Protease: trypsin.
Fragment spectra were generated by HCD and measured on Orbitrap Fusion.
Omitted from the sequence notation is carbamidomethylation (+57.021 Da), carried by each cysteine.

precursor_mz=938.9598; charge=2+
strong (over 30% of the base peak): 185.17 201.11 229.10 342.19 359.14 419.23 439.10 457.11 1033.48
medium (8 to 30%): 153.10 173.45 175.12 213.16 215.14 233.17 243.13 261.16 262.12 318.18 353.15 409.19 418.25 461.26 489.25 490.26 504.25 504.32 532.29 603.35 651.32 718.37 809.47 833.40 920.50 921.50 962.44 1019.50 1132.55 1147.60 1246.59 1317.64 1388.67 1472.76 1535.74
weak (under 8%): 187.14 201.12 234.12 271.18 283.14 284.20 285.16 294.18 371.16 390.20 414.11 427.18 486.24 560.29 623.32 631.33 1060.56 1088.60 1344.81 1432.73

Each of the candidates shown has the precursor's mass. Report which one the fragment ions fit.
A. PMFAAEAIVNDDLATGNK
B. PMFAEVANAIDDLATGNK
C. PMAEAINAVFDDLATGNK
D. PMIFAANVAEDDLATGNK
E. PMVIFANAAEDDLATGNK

D, which is PMIFAANVAEDDLATGNK. Matched b and y ions: 8 for A, 8 for B, 8 for C, 19 for D and 10 for E.

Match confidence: high, 99%
Ions assigned: 261.16 = y2; 318.18 = y3; 419.23 = y4; 490.26 = y5; 603.35 = y6; 718.37 = y7; 833.40 = y8; 962.44 = y9; 1033.48 = y10; 1132.55 = y11; 1246.59 = y12; 1317.64 = y13; 1388.67 = y14; 1535.74 = y15; 229.10 = b2; 342.19 = b3; 489.25 = b4; 560.29 = b5; 631.33 = b6; 201.11 = a2; 461.26 = a4; 532.29 = a5; 285.16 = ANV internal